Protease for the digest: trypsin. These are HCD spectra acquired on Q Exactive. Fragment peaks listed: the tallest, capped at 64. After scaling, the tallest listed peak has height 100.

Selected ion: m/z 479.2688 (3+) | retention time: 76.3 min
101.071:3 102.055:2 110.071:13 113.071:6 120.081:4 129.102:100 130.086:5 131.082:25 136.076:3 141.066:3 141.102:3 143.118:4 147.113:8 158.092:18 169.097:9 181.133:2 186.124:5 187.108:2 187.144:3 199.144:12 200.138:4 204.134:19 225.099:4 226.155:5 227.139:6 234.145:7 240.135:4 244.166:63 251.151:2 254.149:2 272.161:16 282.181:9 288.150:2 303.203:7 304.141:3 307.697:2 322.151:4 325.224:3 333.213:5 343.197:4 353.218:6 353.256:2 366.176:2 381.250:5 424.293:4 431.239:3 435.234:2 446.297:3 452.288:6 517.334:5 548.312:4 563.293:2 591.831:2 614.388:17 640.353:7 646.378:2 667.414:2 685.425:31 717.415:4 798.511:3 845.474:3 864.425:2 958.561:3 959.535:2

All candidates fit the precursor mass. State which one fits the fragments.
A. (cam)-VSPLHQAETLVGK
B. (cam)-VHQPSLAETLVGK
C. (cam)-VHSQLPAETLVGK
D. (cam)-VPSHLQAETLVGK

Answer D: (cam)-VPSHLQAETLVGK. Matches among the b and y ions: 9 for A, 7 for B, 7 for C and 12 for D.

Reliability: good, 85%
Assigned peaks:
y1: 147.113
y2: 204.134
y3: 303.203
y5: 517.334
y6: 646.378
y7: 717.415
y8: 845.474
y9: 958.561
y10²⁺: 548.312
y11²⁺: 591.831
y12²⁺: 640.353
b2: 254.149
y1-NH3: 130.086
y2-H2O: 186.124
y2-NH3: 187.108
a1: 129.102
a2: 226.155
PSH-H2O internal: 304.141
PSH internal: 322.151
PSHL internal: 435.234
PSHLQ internal: 563.293
imm Q: 101.071
imm E: 102.055
imm H: 110.071